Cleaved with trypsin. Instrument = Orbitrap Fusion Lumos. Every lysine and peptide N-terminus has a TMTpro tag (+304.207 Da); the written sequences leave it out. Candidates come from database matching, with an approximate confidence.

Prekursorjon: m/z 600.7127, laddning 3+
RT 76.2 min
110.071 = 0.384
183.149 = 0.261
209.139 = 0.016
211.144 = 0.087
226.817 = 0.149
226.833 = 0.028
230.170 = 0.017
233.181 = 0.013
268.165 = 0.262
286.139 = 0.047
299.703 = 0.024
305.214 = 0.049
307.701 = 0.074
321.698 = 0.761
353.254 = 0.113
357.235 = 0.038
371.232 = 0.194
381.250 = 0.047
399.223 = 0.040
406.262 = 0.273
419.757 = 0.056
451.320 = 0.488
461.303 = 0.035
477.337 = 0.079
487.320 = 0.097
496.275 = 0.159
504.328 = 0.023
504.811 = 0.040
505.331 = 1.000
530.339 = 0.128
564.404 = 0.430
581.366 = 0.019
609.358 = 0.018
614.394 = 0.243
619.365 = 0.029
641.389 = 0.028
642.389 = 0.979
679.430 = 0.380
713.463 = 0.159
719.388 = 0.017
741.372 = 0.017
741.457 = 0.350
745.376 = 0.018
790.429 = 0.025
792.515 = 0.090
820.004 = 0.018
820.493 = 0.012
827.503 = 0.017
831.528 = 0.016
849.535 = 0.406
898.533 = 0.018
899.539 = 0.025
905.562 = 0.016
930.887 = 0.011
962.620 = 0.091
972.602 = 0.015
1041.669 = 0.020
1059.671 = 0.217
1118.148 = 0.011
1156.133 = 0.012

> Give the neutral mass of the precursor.
1799.116 Da, obtained as 3 × (m/z − 1.00728).

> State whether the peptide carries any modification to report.
No reportable modification.

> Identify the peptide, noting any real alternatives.
TVHVPLGLDLK
Certainty: firm

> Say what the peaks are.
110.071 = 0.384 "imm(H)"
183.149 = 0.261 "int PL-CO"
209.139 = 0.016 "n/a"
211.144 = 0.087 "int PL"
226.817 = 0.149 "n/a"
226.833 = 0.028 "n/a"
230.170 = 0.017 "n/a"
233.181 = 0.013 "n/a"
268.165 = 0.262 "int PLG"
286.139 = 0.047 "int GLD"
299.703 = 0.024 "n/a"
305.214 = 0.049 "tag ion"
307.701 = 0.074 "n/a"
321.698 = 0.761 "b3++"
353.254 = 0.113 "n/a"
357.235 = 0.038 "n/a"
371.232 = 0.194 "b4++"
381.250 = 0.047 "int PLGL"
399.223 = 0.040 "int LGLD"
406.262 = 0.273 "b1"
419.757 = 0.056 "b5++"
451.320 = 0.488 "y1"
461.303 = 0.035 "n/a"
477.337 = 0.079 "a2"
487.320 = 0.097 "b2-H2O"
496.275 = 0.159 "int PLGLD"
504.328 = 0.023 "n/a"
504.811 = 0.040 "b7++"
505.331 = 1.000 "b2"
530.339 = 0.128 "y7++"
564.404 = 0.430 "y2"
581.366 = 0.019 "n/a"
609.358 = 0.018 "int PLGLDL"
614.394 = 0.243 "a3"
619.365 = 0.029 "n/a"
641.389 = 0.028 "n/a"
642.389 = 0.979 "b3"
679.430 = 0.380 "y3"
713.463 = 0.159 "a4"
719.388 = 0.017 "n/a"
741.372 = 0.017 "n/a"
741.457 = 0.350 "b4"
745.376 = 0.018 "n/a"
790.429 = 0.025 "n/a"
792.515 = 0.090 "y4"
820.004 = 0.018 "n/a"
820.493 = 0.012 "b5-H2O"
827.503 = 0.017 "n/a"
831.528 = 0.016 "y5-H2O"
849.535 = 0.406 "y5"
898.533 = 0.018 "n/a"
899.539 = 0.025 "n/a"
905.562 = 0.016 "n/a"
930.887 = 0.011 "n/a"
962.620 = 0.091 "y6"
972.602 = 0.015 "n/a"
1041.669 = 0.020 "y7-H2O"
1059.671 = 0.217 "y7"
1118.148 = 0.011 "n/a"
1156.133 = 0.012 "n/a"

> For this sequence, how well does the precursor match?
m/z calculated: 600.7128. Resulting error: -0.2 ppm.

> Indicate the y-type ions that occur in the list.
y1, y2, y3, y4, y5, y6 and y7.

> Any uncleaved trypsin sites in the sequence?
None present.